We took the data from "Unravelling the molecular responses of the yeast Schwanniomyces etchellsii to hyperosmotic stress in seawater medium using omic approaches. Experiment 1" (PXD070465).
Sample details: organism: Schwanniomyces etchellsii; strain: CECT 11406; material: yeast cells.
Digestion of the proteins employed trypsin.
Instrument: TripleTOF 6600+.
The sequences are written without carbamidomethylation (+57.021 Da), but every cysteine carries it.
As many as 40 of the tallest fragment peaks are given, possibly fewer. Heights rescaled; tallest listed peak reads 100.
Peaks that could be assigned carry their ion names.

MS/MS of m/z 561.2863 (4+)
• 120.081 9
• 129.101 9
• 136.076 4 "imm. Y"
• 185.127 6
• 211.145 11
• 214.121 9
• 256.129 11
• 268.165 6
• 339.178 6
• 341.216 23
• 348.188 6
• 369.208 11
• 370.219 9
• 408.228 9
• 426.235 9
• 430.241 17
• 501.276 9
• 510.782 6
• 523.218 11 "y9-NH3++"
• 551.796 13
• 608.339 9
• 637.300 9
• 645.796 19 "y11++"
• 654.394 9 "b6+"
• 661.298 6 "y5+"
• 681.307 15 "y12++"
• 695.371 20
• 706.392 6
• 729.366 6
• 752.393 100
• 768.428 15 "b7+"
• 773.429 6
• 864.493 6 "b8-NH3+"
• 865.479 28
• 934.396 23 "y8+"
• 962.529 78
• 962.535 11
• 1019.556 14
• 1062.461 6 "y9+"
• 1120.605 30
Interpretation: GRVIEVNLADLQGSEDHAYR
Match confidence: 90%
Modifications: none; Theoretical neutral mass: 2241.1138 Da; Explained intensity: 19%; Bonds covered: 7 of 19; Neutral mass: 2241.116 Da; Residues the ladder does not order: G1-V6, D10-L11, G13-E15, D16-R20
Likely co-fragmented peptide: TGPLGSFINSK, charge 2, m/z 560.80; its peaks: 256.13 b3+, 348.19 y3+, 426.24 b5+, 608.34 y5+, 695.37 y6+, 752.39 y7+, 865.48 y8+, 962.53 y9+, 1019.56 y10+